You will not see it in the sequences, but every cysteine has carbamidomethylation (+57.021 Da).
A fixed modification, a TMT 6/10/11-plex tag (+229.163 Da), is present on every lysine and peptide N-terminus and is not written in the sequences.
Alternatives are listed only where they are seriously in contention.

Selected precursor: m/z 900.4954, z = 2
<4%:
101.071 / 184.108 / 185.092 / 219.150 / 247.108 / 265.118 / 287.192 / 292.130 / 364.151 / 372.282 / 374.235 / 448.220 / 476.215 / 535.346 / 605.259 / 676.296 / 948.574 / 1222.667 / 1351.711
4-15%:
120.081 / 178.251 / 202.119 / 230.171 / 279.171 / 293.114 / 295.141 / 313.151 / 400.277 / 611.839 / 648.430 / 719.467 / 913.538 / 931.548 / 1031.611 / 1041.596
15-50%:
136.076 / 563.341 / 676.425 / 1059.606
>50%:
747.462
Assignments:
101.071: immonium Q
120.081: immonium F
136.076: immonium Y
185.092: internal PS
230.171: intact tag
265.118: internal YE-CO
279.171: y2
287.192: b1
292.130: internal QY
293.114: internal YE
295.141: internal PSQ-H2O
313.151: internal PSQ
364.151: internal YEA
372.282: a2
400.277: b2
476.215: internal PSQY
535.346: a3
563.341: b3
605.259: internal PSQYE
648.430: a4
676.296: internal PSQYEA
676.425: b4
719.467: a5
747.462: b5
913.538: b7-H2O
931.548: b7
1031.611: a8
1041.596: b8-H2O
1059.606: b8
1222.667: b9
1351.711: b10
Proposed sequence: GIYLAPSQYEAVFL
Match confidence: 0.99
Modifications: only the fixed ones; Elemental formula: C84[13C]4H131N16[15N]O23; Mass error: +3.0 ppm; Share of listed intensity explained: 90%; Cleavages seen: 10 of 13; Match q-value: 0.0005; Taxon: Desulfitobacterium hafniense; Precursor neutral mass: 1798.976 Da; Order not shown by the fragments: P6-S7, A11-V12, F13-L14

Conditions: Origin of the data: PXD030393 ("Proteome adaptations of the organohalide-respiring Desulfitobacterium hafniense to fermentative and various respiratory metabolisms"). The sample comes from Desulfitobacterium hafniense DCB-2. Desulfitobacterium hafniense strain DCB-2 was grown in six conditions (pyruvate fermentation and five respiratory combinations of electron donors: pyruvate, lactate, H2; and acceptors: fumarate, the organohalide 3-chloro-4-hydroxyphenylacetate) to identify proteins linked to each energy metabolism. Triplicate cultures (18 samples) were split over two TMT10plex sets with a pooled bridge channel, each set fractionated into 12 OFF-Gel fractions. Conditions of this sample: strain: DCB-2; material: cells; extract: OFF-Gel peptide fraction; fraction: 01. The proteins underwent trypsin digestion. How were the spectra acquired? On Orbitrap Fusion Lumos, using HCD.